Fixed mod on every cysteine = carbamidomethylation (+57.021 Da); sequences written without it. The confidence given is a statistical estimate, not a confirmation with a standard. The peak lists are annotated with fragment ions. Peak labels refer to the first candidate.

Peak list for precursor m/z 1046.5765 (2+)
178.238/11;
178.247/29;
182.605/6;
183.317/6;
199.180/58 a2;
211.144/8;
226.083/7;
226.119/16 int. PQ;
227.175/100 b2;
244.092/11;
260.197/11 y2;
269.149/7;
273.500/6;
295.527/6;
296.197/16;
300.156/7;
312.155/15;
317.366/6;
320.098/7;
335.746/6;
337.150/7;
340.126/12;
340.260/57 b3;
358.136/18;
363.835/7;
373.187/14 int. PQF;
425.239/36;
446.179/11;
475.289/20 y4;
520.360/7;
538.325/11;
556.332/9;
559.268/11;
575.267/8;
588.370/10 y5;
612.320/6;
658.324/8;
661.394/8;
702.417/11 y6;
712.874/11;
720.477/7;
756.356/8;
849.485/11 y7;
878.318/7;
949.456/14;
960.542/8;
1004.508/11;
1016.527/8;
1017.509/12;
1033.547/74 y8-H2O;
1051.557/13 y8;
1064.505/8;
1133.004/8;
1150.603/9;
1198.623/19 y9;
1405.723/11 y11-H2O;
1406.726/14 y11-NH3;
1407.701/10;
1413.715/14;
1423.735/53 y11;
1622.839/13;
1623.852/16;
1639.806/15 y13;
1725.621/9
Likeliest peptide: LILLSEPQFW(ox)FNLNTLK, highly likely, 90%
Mods: oxidation on W10; Molecular formula: C101H154N22O26; Backbone bonds with an ion: 11 of 16; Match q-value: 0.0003; Measured neutral mass: 2091.138 Da; Order not fixed by the main ion series: S5-E6, P7-Q8, N14-T15, L16-K17

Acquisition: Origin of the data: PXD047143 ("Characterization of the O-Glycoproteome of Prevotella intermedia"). Species sampled: Prevotella intermedia ATCC 25611 = DSM 20706. The proteins underwent trypsin digestion. For these measurements the instrument was Orbitrap Fusion Lumos and fragmentation was done by HCD.